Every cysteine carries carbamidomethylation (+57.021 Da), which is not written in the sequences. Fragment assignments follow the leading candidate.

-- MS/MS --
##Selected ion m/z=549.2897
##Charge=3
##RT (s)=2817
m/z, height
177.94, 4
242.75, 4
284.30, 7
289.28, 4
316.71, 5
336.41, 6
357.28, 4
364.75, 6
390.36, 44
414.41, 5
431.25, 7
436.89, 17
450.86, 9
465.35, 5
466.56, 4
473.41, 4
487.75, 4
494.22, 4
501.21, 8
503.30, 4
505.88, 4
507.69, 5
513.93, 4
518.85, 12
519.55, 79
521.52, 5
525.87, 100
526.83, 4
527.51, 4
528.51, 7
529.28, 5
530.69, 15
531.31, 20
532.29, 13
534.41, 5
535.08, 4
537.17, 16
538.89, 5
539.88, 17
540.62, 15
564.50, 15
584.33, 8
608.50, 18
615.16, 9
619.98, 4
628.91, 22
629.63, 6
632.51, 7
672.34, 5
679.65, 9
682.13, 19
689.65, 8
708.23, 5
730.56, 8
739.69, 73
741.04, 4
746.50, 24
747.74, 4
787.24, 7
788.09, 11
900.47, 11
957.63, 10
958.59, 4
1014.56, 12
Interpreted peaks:
- y6(2+), 316.71
- b3, 357.28
- y10(2+) or b8(2+), 450.86
- y7-17, 672.34
- b6, 746.50
- y10, 900.47
- b9, 957.63
- b9 iso1, 958.59
- b10, 1014.56
Leading candidate: KDLLLYGPGGGDDGLR, probability 90%
Calculated monoisotopic mass: 1644.8471 Da
Mass error: +0.1 ppm
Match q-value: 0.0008
Protein: Bms1-type G domain-containing protein (Tb11.01.0820, Q384C0)
Species: Trypanosoma brucei
Order not shown by the fragments: K1-L3, L4-Y6, G7-G9, G11-R16

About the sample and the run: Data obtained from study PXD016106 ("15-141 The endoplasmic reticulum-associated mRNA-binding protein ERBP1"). The origin of the sample is Trypanosoma brucei. Recorded for this sample: material: bloodstream-form cells, affinity-purified protein complexes; extract: tandem affinity purification eluate. Protein digestion was performed with trypsin. The instrument was LTQ Orbitrap, and the fragmentation method was CID. The fragment scans are low resolution (about ±0.5 m/z).